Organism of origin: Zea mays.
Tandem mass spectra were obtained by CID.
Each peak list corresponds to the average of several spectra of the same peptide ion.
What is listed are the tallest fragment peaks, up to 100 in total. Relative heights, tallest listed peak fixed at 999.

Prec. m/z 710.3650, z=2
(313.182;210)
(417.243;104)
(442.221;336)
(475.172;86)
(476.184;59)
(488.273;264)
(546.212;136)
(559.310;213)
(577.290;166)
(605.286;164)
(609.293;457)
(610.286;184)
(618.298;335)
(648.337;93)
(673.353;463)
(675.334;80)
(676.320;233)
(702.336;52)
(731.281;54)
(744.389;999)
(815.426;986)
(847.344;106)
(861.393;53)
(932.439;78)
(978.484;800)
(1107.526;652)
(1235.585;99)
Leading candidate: ALQEYAANAAELR
P(correct): 0.99
Competing matches: none close
Modifications: none; Calculated mass: 1418.7154 Da; Intensity explained: 89%; Bond coverage: 9 of 12; Order not fixed by the main ion series: A1-L2, E11-R13
Interpreted peaks:
| m/z | ion |
|---|---|
| 313.18 | b3 |
| 417.24 | y3 |
| 442.22 | b4 |
| 488.27 | y4 |
| 559.31 | y5 |
| 577.29 | a5 |
| 605.29 | b5 |
| 609.29 | y11-H2O++ |
| 618.30 | y11++ |
| 673.35 | y6 |
| 676.32 | b6 |
| 744.39 | y7 |
| 815.43 | y8 |
| 861.39 | b8 |
| 932.44 | b9 |
| 978.48 | y9 |
| 1107.53 | y10 |
| 1235.59 | y11 |